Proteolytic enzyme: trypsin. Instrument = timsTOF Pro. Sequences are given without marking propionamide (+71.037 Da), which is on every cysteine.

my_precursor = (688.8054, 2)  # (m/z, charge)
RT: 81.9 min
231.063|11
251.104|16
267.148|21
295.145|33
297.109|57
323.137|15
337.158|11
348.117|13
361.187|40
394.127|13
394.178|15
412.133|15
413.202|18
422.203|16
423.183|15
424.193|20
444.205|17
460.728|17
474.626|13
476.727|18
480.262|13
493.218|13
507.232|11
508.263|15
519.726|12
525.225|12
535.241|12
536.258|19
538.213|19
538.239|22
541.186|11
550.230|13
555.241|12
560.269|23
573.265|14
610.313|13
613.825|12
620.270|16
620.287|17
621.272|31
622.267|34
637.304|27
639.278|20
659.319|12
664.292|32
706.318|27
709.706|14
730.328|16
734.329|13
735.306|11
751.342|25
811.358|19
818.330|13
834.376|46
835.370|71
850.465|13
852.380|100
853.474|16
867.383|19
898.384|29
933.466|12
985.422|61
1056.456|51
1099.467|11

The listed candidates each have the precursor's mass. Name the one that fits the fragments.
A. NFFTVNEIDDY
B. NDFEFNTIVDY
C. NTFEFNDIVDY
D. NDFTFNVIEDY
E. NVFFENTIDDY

Choice E (NVFFENTIDDY). How many b and y ions does each candidate match? 5 for A, 2 for B, 2 for C, 1 for D and 8 for E.

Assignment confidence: 99%
Fragment annotation: y2+ 297.109 | b3+ 361.187 | y3-H2O+ 394.127 | y3+ 412.133 | a4+ 480.262 | b4+ 508.263 | y4+ 525.225 | b5-NH3+ 620.270 | b5+ 637.304 | b6+ 751.342 | b7-H2O+ 834.376 | b7-NH3+ 835.370 | b7+ 852.380